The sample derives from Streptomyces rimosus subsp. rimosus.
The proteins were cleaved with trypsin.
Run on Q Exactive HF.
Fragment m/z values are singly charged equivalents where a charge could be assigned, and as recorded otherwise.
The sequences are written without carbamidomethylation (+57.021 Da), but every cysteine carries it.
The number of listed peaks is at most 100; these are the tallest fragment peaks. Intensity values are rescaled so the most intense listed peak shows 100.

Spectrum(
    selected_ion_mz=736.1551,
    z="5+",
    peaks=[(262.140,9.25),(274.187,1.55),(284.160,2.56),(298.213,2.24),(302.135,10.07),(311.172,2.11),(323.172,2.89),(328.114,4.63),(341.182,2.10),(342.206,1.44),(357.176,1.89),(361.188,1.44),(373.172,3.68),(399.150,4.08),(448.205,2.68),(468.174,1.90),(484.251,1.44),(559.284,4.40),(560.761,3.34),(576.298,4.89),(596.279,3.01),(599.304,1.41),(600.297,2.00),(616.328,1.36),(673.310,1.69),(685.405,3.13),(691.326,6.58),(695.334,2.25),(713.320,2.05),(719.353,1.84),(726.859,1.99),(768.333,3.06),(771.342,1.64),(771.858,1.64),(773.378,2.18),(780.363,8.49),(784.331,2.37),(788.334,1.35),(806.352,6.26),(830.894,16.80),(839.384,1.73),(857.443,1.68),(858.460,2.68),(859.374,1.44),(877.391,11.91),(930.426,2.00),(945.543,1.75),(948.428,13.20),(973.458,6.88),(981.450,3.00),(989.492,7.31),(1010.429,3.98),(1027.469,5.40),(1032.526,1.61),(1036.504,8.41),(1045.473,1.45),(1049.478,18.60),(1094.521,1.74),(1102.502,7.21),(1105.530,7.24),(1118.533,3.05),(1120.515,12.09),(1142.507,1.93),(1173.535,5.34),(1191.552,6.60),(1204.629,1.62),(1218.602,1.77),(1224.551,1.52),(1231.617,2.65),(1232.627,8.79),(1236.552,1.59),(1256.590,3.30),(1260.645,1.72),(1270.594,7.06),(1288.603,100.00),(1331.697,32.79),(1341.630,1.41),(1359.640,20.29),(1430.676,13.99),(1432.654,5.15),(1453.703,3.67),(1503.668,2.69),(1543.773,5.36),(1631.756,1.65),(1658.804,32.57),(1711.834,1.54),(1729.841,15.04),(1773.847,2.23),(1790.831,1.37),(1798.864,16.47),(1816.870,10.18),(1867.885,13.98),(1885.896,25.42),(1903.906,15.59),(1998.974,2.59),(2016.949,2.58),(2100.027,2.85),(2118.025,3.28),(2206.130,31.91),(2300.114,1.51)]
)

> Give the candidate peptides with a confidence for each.
ILDGAEGKDHPVVPDDASSLTEAAPAATAADDKADDK, probability 0.99

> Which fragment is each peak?
m/z 262.140: y2
m/z 302.135: internal TEA
m/z 311.172: internal AAPA
m/z 328.114: internal PDD
m/z 341.182: internal PAAT
m/z 342.206: b3
m/z 357.176: internal LDGA
m/z 373.172: internal TEAA
m/z 399.150: internal PDDA
m/z 448.205: y4
m/z 560.761: y11^2
m/z 576.298: y5
m/z 596.279: y12^2
m/z 599.304: b6
m/z 673.310: y6-H2O
m/z 691.326: y6
m/z 771.858: y16-NH3^2
m/z 773.378: b23^3
m/z 780.363: y16^2
m/z 806.352: y7
m/z 830.894: y17^2
m/z 859.374: y8-H2O
m/z 877.391: y8
m/z 930.426: y9-H2O
m/z 948.428: y9
m/z 1036.504: b10
m/z 1049.478: y10
m/z 1102.502: y11-H2O
m/z 1120.515: y11
m/z 1173.535: y24^2
m/z 1191.552: y12
m/z 1204.629: a12
m/z 1232.627: b12
m/z 1270.594: y13-H2O
m/z 1288.603: y13
m/z 1331.697: b13
m/z 1341.630: y14-H2O
m/z 1359.640: y14
m/z 1430.676: y15
m/z 1543.773: b15
m/z 1658.804: b16
m/z 1711.834: b17-H2O
m/z 1729.841: b17
m/z 1773.847: y18
m/z 1798.864: b18-H2O
m/z 1816.870: b18
m/z 1885.896: b19-H2O
m/z 1903.906: b19
m/z 1998.974: b20-H2O
m/z 2100.027: b21-H2O
m/z 2118.025: b21
m/z 2300.114: b23-H2O